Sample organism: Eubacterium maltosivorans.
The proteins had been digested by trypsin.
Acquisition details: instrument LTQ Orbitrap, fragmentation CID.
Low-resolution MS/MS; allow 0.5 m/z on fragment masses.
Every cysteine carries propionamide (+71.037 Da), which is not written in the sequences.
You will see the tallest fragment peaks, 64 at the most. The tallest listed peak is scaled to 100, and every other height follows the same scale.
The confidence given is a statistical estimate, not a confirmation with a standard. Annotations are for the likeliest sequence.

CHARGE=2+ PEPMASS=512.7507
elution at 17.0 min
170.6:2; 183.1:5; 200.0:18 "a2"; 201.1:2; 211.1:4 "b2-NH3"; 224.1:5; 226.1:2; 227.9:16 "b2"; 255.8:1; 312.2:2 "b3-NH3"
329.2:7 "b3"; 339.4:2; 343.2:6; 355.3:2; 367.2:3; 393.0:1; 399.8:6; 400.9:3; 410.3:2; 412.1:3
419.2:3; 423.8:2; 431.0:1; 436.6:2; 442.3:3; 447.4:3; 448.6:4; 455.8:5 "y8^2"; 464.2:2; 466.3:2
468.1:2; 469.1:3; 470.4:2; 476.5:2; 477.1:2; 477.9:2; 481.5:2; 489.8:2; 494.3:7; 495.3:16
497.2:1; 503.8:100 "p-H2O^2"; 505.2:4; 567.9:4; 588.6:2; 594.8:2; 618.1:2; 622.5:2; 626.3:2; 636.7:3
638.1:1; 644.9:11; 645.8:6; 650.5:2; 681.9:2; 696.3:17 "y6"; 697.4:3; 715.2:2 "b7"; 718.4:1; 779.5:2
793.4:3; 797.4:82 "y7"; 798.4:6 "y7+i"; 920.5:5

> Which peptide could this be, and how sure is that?
NLTGEEAYK (almost certain)

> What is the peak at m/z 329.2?
That peak, m/z 329.2, is b3: the first 3 residues (NLT), charge 1+.

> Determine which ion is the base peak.
The peak at m/z 503.8 is the ion p-H2O^2, which here means the whole peptide after loss of water.

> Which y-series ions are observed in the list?
y6, y7 and y8.

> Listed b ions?
b2, b3 and b7.